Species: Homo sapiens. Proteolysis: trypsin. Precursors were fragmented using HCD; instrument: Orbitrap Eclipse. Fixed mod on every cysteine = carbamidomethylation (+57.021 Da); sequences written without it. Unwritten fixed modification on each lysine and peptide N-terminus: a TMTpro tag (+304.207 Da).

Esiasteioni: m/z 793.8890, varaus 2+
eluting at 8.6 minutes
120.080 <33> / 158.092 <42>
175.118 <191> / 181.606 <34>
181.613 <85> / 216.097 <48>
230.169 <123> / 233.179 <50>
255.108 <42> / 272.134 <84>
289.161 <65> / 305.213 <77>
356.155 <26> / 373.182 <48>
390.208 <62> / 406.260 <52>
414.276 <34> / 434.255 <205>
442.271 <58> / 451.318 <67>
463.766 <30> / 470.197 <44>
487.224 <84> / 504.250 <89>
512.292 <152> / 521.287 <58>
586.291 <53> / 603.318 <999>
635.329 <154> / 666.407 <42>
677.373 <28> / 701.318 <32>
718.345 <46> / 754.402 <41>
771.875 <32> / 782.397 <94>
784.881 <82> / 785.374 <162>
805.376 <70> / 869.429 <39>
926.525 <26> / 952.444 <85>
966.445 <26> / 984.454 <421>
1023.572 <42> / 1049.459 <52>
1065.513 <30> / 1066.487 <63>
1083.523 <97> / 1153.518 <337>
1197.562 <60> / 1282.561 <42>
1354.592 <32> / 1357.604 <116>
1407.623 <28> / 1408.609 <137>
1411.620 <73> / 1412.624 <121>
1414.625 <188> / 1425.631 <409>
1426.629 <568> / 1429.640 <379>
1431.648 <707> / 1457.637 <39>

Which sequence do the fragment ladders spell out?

The precursor, m/z 793.8890 with charge state 2+, has neutral mass 1585.763 Da.

Reading from the C-terminal end, the y series starts at water plus a proton (19.018):
y1 175.118: +156.100 = R
y2 289.161: +114.043 = N
y3 390.208: +101.047 = T
y4 504.250: +114.042 = N
y5 603.318: +99.068 = V
y6 718.345: +115.027 = D
y7 805.376: +87.031 = S
y8 952.444: +147.068 = F
y9 1066.487: +114.043 = N
y10 1153.518: +87.031 = S
Last y -> MH+ (whole peptide): 433.25 = E with the terminal +304.21

b-ion ladder, read starting at the N-terminus, from a single proton (1.007):
b1 434.255: +433.248 = E with the terminal +304.21
b2 521.287: +87.032 = S
b3 635.329: +114.042 = N
b4 782.397: +147.068 = F
b5 869.429: +87.032 = S
b6 984.454: +115.025 = D
b7 1083.523: +99.069 = V
b8 1197.562: +114.039 = N
From the last b ion to the whole peptide (MH+, less water): 371.20 = residues left unassigned

The spectrum is assigned to ESNFSDVNTNR, calculated mass 1585.766 Da.

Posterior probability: 99%
Peak annotations: y1 175.118; y2 289.161; y3 390.208; y4 504.250; y5 603.318; y6 718.345; y7 805.376; y8 952.444; y9 1066.487; y10 1153.518; b1 434.255; b2 521.287; b3 635.329; b4 782.397; b5 869.429; b6 984.454; b7 1083.523; b8 1197.562; y1-NH3 158.092; y2-NH3 272.134; y3-NH3 373.182; y4-NH3 487.224; y5-NH3 586.291; y6-NH3 701.318; y9-NH3 1049.459; b6-H2O 966.445; b7-H2O 1065.513; a1 406.260; a4 754.402; precursor-H2O²⁺ 784.881; precursor-NH3²⁺ 785.374; internal NT 216.097; F immonium 120.080; whole tag 305.213